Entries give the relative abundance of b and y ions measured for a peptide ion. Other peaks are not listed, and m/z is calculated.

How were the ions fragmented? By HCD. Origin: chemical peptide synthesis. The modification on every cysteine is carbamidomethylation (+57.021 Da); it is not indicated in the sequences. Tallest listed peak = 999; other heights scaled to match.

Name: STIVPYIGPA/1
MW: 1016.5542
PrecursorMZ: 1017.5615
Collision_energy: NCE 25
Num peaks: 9
187.108 30 y2
302.171 110 b3
357.213 90 y4
401.239 140 b4
617.329 999 y6
661.356 100 b6
716.398 80 y7
774.440 290 b7
831.461 200 b8

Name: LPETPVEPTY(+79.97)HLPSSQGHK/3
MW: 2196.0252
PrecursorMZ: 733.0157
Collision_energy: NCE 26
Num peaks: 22
147.113 13 y1
211.144 121 b2
340.187 121 b3
341.193 13 y3
441.234 229 b4
495.759 40 y9^2
556.284 13 y5
637.356 13 b6
672.797 364 b11^2
716.324 256 y12^2
729.339 459 b12^2
740.369 607 y7
766.398 54 b7
780.846 81 y13^2
830.380 54 y14^2
853.453 67 y8
878.906 999 y15^2
929.430 337 y16^2
993.951 243 y17^2
1025.967 40 b18^2
1042.478 121 y18^2
1431.642 40 y12

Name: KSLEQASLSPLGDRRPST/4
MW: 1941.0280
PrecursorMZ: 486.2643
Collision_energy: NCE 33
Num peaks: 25
120.066 30 y1
216.134 20 b2
229.634 20 b4^2
293.663 100 b5^2
304.150 20 y3
308.680 250 y5^2
329.182 30 b6^2
329.218 80 b3
333.517 150 y9^3
362.528 30 y10^3
372.698 40 b7^2
394.704 40 y7^2
451.246 90 y8^2
458.261 210 b4
460.251 30 y4
499.773 829 y9^2
543.289 999 y10^2
586.320 170 b5
599.831 559 y11^2
616.353 70 y5
643.347 719 y12^2
657.357 90 b6
678.865 230 y13^2
744.389 50 b7
857.473 10 b8

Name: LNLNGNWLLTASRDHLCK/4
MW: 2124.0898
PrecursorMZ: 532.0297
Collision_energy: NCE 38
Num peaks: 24
147.113 220 y1
228.134 629 b2
307.143 999 y2
341.218 60 b3
420.228 180 y3
455.261 30 b4
458.227 50 y7^2
493.745 180 y8^2
512.283 40 b5
544.269 629 y9^2
557.286 190 y4
600.811 709 y10^2
626.326 110 b6
657.353 180 y11^2
671.343 10 y17^3
672.313 40 y5
812.405 150 b7
828.414 20 y6
835.925 30 y14^2
915.447 100 y7
986.484 160 y8
1087.531 220 y9
1200.615 120 y10
1313.699 30 y11